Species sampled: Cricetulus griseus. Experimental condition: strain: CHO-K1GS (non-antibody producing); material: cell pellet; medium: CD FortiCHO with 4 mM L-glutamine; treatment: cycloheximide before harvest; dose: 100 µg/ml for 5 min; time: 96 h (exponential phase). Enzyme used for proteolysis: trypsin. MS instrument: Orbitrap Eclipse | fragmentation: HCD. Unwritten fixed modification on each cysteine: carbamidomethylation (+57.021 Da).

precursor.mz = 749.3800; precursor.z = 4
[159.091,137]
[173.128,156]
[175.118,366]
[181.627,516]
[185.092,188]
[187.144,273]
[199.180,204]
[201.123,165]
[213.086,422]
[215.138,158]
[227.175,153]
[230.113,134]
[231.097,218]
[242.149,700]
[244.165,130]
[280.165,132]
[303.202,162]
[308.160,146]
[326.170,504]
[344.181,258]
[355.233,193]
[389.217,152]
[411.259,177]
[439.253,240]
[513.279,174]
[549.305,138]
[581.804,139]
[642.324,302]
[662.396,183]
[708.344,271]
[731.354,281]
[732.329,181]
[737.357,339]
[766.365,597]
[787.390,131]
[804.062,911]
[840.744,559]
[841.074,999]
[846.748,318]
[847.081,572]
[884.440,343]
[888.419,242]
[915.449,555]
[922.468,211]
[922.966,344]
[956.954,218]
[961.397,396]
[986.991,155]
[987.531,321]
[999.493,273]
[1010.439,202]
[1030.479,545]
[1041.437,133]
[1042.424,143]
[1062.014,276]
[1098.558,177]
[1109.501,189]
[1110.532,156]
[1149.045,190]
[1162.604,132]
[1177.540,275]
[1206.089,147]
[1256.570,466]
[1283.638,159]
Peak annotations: 303.202 is y3 +GVK, 787.390 is y8, 915.449 is y10 +GA, 1030.479 is y11 +N(+0.98), 1177.540 is y12 +F, 888.419 is y17++, 956.954 is y18++ +H, 1062.014 is y20++ +PL, 737.357 is y21+++ +S, 1149.045 is y22++ +S, 766.365 is y22+++, 804.062 is y23+++ +L, 846.748 is y24+++ +Q, 884.440 is y25+++ +L, 231.097 is b2 +ET, 344.181 is b3 +L, 213.086 is b2-H2O, 326.170 is b3-H2O, 439.253 is b4-H2O, 355.233 is int(LLQ), 847.081 is y24+++ M+1
Peptide: ETLLQLSSPLHFVNTHFN(+0.98)GAGSPQDGVK
Certainty: 0.99
Lower-ranked matches: n/a
Mods: deamidation on N18
Molecular formula: C133H204N36O43
Error: +0.9 ppm
Intensity explained: 41%
Bond coverage: 14 of 27
Precursor neutral mass: 2993.491 Da